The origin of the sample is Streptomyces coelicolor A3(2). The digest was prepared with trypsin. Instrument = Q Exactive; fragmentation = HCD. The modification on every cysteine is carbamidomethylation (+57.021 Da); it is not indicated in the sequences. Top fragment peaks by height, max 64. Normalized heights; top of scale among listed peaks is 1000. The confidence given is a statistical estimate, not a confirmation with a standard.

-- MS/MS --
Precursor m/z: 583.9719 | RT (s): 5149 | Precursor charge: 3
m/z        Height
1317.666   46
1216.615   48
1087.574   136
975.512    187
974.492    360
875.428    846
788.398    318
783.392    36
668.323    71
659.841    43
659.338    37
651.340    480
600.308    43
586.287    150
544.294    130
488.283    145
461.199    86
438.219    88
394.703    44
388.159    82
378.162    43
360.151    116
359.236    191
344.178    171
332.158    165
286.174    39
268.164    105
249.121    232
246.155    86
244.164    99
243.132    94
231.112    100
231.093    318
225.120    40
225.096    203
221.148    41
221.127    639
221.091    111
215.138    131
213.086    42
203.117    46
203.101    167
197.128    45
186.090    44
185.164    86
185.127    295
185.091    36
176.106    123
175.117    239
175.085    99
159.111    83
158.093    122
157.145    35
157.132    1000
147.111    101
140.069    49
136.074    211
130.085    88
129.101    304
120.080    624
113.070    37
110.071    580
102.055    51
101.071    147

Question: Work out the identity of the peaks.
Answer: 175.117 = y1 +R | 246.155 = y2 +A | 359.236 = y3 +L | 488.283 = y4 +E | 651.340 = y5 +Y | 788.398 = y6 +H | 394.703 = y6 2+ | 875.428 = y7 +S | 438.219 = y7 2+ | 974.492 = y8 +V | 1087.574 = y9 +L | 544.294 = y9 2+ | 1216.615 = y10 +E | 1317.666 = y11 +T | 659.338 = y11 2+ | 783.392 = y13 2+ +TF | 185.127 = b2 +AL | 286.174 = b3 +T | 158.093 = y1-NH3 | 600.308 = y10-NH3 2+ | 268.164 = b3-H2O | 157.132 = a2 | 197.128 = int(LT-H2O) | 215.138 = int(LT) | 221.127 = int(TF-CO) | 225.096 = int(SH) | 225.120 = int(EL-H2O) | 231.112 = int(TF-H2O) | 243.132 = int(EL) | 249.121 = int(TF) | 344.178 = int(TEL) | 360.151 = int(FTE-H2O) | 378.162 = int(FTE) | 388.159 = int(SHY) | 102.055 = Imm-E | 110.071 = Imm-H | 120.080 = Imm-F | 136.074 = Imm-Y | 659.841 = y11 2+ M+1

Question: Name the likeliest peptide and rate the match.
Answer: ALTFTELVSHYELAR (99%)

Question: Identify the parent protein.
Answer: Helicase (SCO1152, Q9KZJ3), residues 642 to 656.

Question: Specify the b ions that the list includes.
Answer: b2 and b3.

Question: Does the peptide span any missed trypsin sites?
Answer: There are none.